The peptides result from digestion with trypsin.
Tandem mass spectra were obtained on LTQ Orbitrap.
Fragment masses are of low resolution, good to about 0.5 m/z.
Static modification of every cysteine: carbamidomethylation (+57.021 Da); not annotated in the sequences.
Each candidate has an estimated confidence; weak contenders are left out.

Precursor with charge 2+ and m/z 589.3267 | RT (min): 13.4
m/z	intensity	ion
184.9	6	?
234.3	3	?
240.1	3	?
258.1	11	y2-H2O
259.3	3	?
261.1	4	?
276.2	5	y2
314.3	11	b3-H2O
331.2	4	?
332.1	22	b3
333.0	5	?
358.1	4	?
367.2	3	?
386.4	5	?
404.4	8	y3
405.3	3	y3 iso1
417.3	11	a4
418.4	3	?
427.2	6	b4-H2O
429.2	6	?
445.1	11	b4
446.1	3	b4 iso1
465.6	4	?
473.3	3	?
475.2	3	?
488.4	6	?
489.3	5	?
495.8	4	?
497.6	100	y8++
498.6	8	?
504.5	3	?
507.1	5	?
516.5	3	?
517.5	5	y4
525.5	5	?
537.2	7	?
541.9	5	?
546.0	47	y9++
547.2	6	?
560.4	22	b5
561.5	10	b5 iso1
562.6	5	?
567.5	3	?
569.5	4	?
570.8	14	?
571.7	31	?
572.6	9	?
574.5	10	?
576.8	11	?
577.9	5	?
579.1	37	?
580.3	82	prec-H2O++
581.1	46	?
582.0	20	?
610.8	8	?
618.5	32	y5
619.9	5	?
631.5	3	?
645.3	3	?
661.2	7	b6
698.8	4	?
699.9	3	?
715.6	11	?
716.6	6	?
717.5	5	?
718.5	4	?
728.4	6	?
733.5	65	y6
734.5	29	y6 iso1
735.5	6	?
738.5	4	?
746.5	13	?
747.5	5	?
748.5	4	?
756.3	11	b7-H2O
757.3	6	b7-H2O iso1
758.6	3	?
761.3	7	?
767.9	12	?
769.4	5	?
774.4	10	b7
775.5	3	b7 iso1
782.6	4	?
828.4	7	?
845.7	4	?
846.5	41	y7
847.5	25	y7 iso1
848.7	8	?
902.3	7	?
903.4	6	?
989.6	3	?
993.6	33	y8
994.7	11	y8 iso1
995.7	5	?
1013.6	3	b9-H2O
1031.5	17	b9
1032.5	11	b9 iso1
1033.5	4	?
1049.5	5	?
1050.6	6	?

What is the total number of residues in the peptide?
Residue count: 10.

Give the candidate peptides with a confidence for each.
SPFLDTLKEK
Estimated confidence: 99%